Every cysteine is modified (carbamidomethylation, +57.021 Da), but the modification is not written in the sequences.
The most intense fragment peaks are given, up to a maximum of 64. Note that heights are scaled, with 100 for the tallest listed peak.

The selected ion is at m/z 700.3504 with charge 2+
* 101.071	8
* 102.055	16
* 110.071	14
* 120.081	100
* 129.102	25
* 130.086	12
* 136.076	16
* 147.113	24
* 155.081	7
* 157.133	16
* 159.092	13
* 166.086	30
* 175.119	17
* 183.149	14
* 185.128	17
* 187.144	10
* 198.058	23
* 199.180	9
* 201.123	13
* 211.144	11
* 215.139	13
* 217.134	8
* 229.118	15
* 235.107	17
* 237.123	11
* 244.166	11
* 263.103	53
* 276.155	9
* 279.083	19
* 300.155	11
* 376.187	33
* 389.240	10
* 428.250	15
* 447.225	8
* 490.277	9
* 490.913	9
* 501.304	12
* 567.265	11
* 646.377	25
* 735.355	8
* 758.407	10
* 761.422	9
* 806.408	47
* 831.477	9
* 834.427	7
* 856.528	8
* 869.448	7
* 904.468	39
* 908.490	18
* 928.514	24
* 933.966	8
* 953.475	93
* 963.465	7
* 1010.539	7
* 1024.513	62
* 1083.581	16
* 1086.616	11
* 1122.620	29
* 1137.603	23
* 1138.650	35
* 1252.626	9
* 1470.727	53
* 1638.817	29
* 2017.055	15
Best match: FDLAFCGSLLEK (99%)
Mods: only the fixed ones; Molecular formula: C64H98N14O19S; Error: +0.6 ppm; Share of listed intensity explained: 50%; Bonds covered: 9 of 11; Order not shown by the fragments: G7-L9
Marked peaks:
m/z 147.113: y1
m/z 276.155: y2
m/z 389.240: y3
m/z 646.377: y6
m/z 806.408: y7
m/z 953.475: y8
m/z 1024.513: y9
m/z 1137.603: y10
m/z 1252.626: y11
m/z 263.103: b2
m/z 376.187: b3
m/z 447.225: b4
m/z 129.102: y1-H2O
m/z 130.086: y1-NH3
m/z 235.107: a2
m/z 157.133: int. LA-CO
m/z 185.128: int. LA
m/z 201.123: int. SL
m/z 229.118: int. DL
m/z 300.155: int. DLA
m/z 102.055: imm. E
m/z 120.081: imm. F

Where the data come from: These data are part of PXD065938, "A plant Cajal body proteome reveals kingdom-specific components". Material from Nicotiana benthamiana was analysed. Formaldehyde-fixed leaves; FANS then FAPS of CoilinA-GFP particles, ultracentrifugation; or TurboID biotin labelling with streptavidin enrichment. SDS-PAGE in-gel digestion, C18 StageTips; nanoLC-MS/MS on Exploris 480 (top20 HCD) or Q Exactive HF (top7). Experimental condition: material: leaf nuclear fractions and isolated Cajal bodies; extract: fluorescence-activated sorted nuclei and particles, crosslink reversed; method: label-free, Orbitrap Exploris 480, top20 HCD; pooled peak list. Enzymatic digestion was performed using trypsin. Processing: isotope clusters collapsed and converted to charge 1; other peaks left as measured.